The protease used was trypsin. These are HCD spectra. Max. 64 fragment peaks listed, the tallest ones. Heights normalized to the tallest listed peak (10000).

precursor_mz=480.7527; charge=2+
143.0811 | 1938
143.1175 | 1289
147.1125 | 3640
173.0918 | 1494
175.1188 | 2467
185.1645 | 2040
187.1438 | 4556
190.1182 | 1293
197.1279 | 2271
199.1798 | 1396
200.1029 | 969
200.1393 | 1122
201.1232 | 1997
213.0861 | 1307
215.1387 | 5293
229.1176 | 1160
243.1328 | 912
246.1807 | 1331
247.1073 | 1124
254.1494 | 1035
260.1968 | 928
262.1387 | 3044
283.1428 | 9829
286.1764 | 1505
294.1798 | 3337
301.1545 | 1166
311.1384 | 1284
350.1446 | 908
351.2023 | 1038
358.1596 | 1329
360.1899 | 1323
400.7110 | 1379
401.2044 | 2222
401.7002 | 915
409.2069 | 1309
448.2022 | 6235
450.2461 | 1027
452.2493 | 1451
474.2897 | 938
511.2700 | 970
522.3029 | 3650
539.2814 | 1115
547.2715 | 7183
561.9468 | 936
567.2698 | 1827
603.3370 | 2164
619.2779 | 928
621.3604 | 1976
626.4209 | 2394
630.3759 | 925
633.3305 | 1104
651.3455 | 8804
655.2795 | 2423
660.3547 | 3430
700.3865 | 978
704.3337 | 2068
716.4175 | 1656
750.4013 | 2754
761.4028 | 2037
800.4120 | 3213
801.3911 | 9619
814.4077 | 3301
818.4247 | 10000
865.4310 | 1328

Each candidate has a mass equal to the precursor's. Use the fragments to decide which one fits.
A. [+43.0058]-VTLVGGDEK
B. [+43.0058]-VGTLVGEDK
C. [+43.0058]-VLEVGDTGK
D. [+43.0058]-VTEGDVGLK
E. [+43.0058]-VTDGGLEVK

Candidate B, [+43.0058]-VGTLVGEDK. Number of matched b and y ions: 5 for A, 9 for B, 4 for C, 5 for D and 5 for E.

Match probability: 99%
Annotation: y1+ +K = 147.11; y2+ +D = 262.14; y4+ +GE = 448.20; y5+ +V = 547.27; y6+ +L = 660.35; y7+ +T = 761.40; y8+ +G = 818.42; b1+ +[+43.0058]-V = 143.08; b2+ +G = 200.10; y8-H2O+ = 800.41; y8-NH3+ = 801.39; y8-H2O++ = 400.71; y8-NH3++ = 401.20; b3-H2O+ = 283.14; internal TL-CO = 187.14; internal TL-H2O = 197.13; internal TL = 215.14